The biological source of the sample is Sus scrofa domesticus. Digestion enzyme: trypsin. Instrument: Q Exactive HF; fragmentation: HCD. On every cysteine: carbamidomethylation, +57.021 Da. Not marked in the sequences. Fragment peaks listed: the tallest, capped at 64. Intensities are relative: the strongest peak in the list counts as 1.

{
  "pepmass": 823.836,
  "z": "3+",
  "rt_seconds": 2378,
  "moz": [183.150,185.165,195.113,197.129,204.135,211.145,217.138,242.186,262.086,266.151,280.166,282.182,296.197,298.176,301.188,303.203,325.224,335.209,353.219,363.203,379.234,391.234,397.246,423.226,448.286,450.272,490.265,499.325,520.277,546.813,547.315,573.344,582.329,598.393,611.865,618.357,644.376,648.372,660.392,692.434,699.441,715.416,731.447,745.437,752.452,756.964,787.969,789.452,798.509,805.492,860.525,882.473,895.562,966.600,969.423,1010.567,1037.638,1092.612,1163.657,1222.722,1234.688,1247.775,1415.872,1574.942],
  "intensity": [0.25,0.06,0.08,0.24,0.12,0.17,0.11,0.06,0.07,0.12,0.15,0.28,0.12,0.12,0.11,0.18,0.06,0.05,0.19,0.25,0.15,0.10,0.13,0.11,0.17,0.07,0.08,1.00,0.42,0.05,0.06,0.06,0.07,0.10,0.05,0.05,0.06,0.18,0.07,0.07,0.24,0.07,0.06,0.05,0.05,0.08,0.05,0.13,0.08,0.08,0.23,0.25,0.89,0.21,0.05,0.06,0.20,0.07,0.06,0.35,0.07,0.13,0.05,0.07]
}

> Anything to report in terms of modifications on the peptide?
Modifications to report: none.

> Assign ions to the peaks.
y2 204.135
y3 303.203
y5 499.325
y6 598.393
y7 699.441
y8 798.509
y9 895.562
y9++ 448.286
y10 966.600
y11 1037.638
y13 1247.775
y15 1415.872
y16++ 756.964
y17++ 805.492
b8 860.525
b12 1222.722
b12++ 611.865
b13++ 660.392
b15++ 752.452
b16 1574.942
b16++ 787.969
b4-NH3++ 211.145
a2 185.165
int. PP 195.113
int. PV 197.129
int. IK 242.186
int. PPA 266.151
int. PVT-H2O 280.166
int. API 282.182
int. VPV 296.197
int. PVT 298.176
int. APIA 353.219
int. PPPA 363.203
int. PAPI 379.234
int. PPPV 391.234
int. PVTV 397.246
int. PPVE 423.226
int. PAPIA 450.272
int. PPPVE 520.277
int. PPPAPI 573.344

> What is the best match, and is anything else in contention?
VIKPPPVEPPPAPIAAPVTVPVVGK
Conf.: 0.99
Lower-ranked matches: n/a

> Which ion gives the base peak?
The annotation at m/z 499.325 is y5, which stands for the last 5 residues (PVVGK), charge 1+.